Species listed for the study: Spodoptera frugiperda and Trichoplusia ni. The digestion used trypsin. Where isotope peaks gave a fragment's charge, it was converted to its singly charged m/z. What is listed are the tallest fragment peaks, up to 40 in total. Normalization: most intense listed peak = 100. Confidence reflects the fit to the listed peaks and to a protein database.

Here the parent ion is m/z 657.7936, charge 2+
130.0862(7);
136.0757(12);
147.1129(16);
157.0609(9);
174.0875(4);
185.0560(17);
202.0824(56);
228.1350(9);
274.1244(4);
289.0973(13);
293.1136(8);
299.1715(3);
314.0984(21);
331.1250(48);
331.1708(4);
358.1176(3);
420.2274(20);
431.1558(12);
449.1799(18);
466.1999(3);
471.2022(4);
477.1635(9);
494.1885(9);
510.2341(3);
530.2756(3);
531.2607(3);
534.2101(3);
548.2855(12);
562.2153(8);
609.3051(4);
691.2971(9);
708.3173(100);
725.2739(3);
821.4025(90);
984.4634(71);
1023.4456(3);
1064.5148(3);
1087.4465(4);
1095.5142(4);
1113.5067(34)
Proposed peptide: SNEYIC(cam)QC(cam)IK
How sure: 99%
Error: -1.3 ppm
Matched intensity: 86%
Bond coverage: 7 of 9
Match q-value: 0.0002
Protein's organism: Trichoplusia ni
Order not shown by the fragments: S1-N2, C8-I9
Fragment matches:
y1	147.1129
y3	420.2274
y4	548.2855
y5	708.3173
y6	821.4025
y7	984.4634
y8	1113.5067
b2	202.0824
b3	331.1250
b4	494.1885
y1-NH3	130.0862
y4-H2O	530.2756
y4-NH3	531.2607
y5-NH3	691.2971
b2-NH3	185.0560
b3-NH3	314.0984
b4-NH3	477.1635
a2	174.0875
int(IC(cam))	274.1244
int(C(cam)Q)	289.0973
int(EY)	293.1136
int(IC(cam)QC(cam))	562.2153
Y immonium	136.0757